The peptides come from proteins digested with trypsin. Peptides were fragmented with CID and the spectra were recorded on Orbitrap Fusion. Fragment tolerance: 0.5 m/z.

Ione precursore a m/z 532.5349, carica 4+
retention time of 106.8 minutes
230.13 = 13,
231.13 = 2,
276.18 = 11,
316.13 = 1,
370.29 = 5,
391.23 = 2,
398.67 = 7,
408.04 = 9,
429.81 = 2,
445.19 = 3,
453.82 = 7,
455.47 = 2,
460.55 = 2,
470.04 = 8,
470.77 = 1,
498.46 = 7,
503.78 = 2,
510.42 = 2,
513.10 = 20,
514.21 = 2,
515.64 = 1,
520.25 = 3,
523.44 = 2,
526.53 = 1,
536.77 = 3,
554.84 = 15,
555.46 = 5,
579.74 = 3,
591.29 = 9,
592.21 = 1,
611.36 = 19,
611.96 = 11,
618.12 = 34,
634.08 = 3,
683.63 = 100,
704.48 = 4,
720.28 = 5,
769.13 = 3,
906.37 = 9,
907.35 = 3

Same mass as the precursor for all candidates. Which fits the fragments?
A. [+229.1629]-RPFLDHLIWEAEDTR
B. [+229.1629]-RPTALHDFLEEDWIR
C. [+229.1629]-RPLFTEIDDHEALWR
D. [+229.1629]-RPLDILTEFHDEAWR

A: [+229.1629]-RPFLDHLIWEAEDTR. How many b and y ions does each candidate match? 22 for A, 5 for B, 0 for C and 2 for D.

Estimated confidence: secure, 99%
Labelled peaks: y2 at 276.18; y3 at 391.23; y4 at 520.25; y5 at 591.29; y6 at 720.28; y7 at 906.37; y7²⁺ at 453.82; y8²⁺ at 510.42; b6²⁺ at 498.46; b7²⁺ at 554.84; b8²⁺ at 611.36; b8³⁺ at 408.04; b9²⁺ at 704.48; b10²⁺ at 769.13; b10³⁺ at 513.10; b13³⁺ at 618.12; y5 M+1 at 592.21; y7 M+1 at 907.35